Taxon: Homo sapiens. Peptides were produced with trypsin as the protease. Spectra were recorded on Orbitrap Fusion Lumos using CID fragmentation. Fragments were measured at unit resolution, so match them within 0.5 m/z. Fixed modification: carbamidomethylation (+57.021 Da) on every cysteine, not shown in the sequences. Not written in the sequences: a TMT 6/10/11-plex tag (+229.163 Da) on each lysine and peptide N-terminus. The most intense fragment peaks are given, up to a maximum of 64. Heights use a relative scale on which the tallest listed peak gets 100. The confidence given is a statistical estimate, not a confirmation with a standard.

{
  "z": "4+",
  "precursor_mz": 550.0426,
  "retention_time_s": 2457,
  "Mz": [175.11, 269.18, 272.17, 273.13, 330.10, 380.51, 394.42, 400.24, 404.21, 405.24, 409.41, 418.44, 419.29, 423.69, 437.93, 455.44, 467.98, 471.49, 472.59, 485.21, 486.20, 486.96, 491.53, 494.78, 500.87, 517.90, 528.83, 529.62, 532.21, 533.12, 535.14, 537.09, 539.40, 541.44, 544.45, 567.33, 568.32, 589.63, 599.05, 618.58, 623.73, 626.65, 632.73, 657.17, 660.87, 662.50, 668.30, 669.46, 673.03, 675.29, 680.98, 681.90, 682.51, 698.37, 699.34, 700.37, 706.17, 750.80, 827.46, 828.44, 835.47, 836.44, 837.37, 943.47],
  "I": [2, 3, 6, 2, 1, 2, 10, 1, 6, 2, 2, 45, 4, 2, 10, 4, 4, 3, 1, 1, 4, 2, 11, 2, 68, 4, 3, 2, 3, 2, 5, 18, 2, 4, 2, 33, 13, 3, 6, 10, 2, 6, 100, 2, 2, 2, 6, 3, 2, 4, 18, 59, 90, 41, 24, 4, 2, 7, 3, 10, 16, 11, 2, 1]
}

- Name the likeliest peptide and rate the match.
  KAESPEYVHMYTQR - 0.99

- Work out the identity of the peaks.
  {"y1": 175.11, "b3++": 394.42, "y3": 404.21, "y3 isotope": 405.24, "y6++": 418.44, "b4++": 437.93, "y7++": 467.98, "b9+++": 500.87, "y4": 567.33, "y4 isotope": 568.32, "b7++ or b12+++": 632.73, "b8++": 681.90, "y5": 698.37, "y5 isotope": 699.34, "y6": 835.47}

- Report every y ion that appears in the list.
  y1, y3, y4, y5, y6 and y7.

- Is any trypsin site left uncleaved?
  Yes, 1: after K1.

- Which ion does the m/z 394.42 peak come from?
  The signal at m/z 394.42 corresponds to b3++, namely the first 3 residues (KAE), charge 2+.